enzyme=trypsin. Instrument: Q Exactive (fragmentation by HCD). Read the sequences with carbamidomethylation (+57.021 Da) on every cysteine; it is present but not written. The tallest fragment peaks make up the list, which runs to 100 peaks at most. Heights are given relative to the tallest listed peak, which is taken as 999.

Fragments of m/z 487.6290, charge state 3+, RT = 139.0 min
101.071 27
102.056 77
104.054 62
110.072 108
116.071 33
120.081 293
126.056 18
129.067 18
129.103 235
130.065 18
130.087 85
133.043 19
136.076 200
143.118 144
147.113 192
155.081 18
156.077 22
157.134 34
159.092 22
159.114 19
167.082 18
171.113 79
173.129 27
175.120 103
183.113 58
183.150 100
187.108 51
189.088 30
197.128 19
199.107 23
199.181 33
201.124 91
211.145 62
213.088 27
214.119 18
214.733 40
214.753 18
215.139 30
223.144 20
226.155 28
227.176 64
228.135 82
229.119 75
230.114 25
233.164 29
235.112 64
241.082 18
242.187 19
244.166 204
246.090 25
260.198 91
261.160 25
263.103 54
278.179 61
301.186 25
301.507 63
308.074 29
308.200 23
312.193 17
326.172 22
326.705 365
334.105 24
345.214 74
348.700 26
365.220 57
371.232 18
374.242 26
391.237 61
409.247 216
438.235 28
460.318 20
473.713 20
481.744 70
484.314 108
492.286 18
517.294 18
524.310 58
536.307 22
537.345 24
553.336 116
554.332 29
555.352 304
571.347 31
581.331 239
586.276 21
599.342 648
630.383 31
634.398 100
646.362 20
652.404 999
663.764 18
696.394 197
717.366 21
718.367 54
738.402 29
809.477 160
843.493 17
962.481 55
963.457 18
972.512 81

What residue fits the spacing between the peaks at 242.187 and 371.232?
The match is glutamate (E): gap 129.045, residue mass 129.043.

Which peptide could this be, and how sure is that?
- KIELDPLPPLTPK: 99%

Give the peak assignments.
* 102.056 = immonium E
* 129.103 = y1-18
* 130.087 = y1-17
* 147.113 = y1
* 171.113 = internal TP-28
* 183.150 = internal PL-28
* 197.128 = internal LT-18
* 199.107 = internal TP
* 201.124 = internal LD-28
* 211.145 = internal PL
* 213.088 = internal DP
* 215.139 = internal LT
* 226.155 = y2-18
* 229.119 = internal LD
* 242.187 = b2
* 244.166 = y2
* 278.179 = y5^2
* 308.200 = internal PLP
* 312.193 = internal PLT
* 326.172 = internal LDP
* 326.705 = y6^2
* 345.214 = y3
* 348.700 = b6^2
* 371.232 = b3
* 374.242 = y7-18^2
* 409.247 = internal PPLT
* 484.314 = b4
* 537.345 = y5-18
* 555.352 = y5
* 571.347 = a5
* 581.331 = b5-18
* 599.342 = b5
* 634.398 = y6-18
* 652.404 = y6
* 696.394 = b6
* 809.477 = b7

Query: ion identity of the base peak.
Assignment for m/z 652.404: y6, i.e. the last 6 residues (PPLTPK), charge 1+.